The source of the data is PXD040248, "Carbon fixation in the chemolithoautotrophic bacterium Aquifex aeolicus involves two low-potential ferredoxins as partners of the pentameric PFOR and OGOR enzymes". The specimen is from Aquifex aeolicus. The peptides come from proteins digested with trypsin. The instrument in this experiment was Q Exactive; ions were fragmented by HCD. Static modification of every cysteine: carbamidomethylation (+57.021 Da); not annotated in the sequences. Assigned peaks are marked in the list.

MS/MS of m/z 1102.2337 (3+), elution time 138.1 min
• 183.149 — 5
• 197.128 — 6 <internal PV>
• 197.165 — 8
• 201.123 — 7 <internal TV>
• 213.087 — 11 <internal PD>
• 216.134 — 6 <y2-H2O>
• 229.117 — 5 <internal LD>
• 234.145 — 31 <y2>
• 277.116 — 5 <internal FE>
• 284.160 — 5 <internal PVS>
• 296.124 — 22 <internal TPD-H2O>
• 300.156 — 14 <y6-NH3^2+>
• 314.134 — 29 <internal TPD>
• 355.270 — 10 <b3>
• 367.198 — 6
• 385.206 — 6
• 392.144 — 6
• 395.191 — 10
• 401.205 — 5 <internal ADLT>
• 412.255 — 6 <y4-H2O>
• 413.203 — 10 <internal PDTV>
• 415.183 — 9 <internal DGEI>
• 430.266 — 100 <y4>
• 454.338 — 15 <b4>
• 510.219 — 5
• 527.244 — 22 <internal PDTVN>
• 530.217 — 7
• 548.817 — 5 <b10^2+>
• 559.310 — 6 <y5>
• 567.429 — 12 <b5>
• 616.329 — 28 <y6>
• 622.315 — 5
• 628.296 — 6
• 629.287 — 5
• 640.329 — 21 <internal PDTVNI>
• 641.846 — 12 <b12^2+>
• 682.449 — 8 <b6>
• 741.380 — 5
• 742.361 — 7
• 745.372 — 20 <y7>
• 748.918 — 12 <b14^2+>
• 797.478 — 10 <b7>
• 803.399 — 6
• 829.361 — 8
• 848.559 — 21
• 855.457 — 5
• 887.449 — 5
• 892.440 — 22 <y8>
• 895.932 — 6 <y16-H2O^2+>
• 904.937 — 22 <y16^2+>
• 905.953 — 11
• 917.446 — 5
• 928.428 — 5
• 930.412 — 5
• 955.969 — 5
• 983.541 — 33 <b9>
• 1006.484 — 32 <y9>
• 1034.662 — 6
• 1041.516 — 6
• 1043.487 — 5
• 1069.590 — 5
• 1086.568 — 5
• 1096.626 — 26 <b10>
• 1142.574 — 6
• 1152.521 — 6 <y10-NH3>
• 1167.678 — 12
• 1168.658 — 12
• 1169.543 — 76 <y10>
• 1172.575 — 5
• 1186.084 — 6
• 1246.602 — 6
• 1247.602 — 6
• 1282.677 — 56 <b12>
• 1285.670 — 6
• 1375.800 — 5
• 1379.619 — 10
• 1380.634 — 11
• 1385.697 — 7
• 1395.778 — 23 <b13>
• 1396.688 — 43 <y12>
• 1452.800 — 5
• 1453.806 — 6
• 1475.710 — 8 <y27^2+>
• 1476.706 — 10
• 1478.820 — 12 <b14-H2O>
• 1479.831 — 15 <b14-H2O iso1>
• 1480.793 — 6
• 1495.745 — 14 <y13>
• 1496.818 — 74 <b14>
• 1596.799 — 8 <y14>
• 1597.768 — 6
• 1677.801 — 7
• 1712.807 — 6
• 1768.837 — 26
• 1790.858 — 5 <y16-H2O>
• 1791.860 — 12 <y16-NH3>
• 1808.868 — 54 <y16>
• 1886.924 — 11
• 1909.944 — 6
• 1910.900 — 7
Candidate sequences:
1. KIIVLDDGEIADLTPDTVNIYNFEGEPVSK (very high)
Theoretical neutral mass: 3303.6762 Da
Precursor error: +0.9 ppm
Share of listed intensity explained: 73%
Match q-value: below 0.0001
Measured neutral mass: 3303.679 Da
Order not shown by the fragments: K1-I3, G8-E9, A11-D12, P15-D16, N19-I20, P27-V28, S29-K30